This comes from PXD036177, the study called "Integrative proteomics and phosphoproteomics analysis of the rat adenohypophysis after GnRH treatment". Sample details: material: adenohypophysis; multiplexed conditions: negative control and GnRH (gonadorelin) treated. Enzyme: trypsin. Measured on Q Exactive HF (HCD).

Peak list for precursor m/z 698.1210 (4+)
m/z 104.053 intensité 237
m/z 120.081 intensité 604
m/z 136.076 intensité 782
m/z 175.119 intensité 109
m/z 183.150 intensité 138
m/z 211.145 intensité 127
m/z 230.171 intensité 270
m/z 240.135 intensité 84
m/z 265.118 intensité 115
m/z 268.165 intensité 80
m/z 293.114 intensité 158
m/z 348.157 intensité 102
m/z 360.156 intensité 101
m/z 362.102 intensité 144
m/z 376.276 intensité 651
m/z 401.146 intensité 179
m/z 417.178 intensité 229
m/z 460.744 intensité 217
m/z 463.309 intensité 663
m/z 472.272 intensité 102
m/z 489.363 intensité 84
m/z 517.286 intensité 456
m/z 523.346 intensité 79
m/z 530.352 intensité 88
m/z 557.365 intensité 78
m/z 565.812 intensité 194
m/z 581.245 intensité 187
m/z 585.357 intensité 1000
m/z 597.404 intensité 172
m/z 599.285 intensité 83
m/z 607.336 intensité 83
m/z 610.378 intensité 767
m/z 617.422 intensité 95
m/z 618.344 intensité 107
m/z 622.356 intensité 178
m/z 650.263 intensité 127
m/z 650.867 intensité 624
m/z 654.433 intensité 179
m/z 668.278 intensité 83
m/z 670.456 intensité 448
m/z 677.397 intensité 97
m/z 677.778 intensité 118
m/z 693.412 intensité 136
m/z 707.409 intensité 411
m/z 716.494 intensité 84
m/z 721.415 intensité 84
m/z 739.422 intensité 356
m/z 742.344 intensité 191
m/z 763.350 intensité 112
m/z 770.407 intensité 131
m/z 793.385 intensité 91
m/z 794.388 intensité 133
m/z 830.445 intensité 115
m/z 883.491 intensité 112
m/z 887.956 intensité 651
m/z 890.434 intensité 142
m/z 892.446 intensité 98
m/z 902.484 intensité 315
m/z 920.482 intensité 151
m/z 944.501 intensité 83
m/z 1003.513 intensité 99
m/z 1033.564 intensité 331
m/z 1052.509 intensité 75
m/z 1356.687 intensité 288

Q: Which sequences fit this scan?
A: [TMT6plex]-PGGVHQDLPLGLMDDIYEFSK[TMT6plex] (prob. 0.99)

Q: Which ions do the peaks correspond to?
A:
104.053 imm(M)
120.081 imm(F)
136.076 imm(Y)
183.150 int. LP-CO
211.145 int. LP
230.171 whole tag
265.118 int. YE-CO
268.165 int. PLG
293.114 int. YE
362.102 int. MDD
376.276 y(1)
460.744 b(7)++
463.309 y(2)
517.286 b(8)++
565.812 b(9)++
610.378 y(3)
622.356 b(10)++
650.867 b(11)++
677.397 b(5)
707.409 b(12)++
721.415 y(4)-H2O
739.422 y(4)
830.445 b(14)++
887.956 b(15)++
902.484 y(5)
920.482 b(7)
944.501 b(16)++
1033.564 b(8)